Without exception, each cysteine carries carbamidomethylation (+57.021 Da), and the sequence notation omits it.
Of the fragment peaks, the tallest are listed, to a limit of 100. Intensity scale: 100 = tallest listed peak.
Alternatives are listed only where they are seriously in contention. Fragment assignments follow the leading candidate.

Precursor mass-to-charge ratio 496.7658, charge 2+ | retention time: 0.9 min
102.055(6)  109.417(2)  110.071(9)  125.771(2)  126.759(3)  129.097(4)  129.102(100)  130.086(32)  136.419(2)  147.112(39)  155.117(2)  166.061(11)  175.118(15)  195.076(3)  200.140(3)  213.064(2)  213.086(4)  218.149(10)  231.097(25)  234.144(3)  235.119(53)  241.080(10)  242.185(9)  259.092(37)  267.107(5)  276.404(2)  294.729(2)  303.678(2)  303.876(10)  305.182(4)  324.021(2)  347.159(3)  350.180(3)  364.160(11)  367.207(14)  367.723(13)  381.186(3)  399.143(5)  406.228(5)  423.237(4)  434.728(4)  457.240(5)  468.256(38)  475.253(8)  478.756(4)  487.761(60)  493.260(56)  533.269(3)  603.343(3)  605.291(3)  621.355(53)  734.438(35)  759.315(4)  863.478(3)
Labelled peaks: 102.055: a1, 129.102: y1-H2O, 130.086: y1-NH3, 147.112: y1, 200.140: y2-H2O, 218.149: y2, 231.097: a2, 241.080: b2-H2O, 242.185: internal-IK, 259.092: b2, 305.182: y3, 367.723: y7(2+), 406.228: y4, 423.237: y8-H2O(2+), 475.253: y5-H2O, 487.761: parent-H2O(2+), 493.260: y5, 603.343: y6-H2O, 621.355: y6, 734.438: y7, 863.478: y8
Best match: EEIKSTSAK, 0.99
Molecular formula: C41H73N11O17; Calculated mass: 991.5186 Da; Precursor mass error: -1.6 ppm; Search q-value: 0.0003; Organism: Homo sapiens; Residues the ladder does not order: none

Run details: The sample derives from Homo sapiens. Sample conditions: material: right atrium biopsy; clinical group: mitral valve regurgitation; fraction: 3. The peptides come from proteins digested with trypsin. These are HCD spectra acquired on Q Exactive.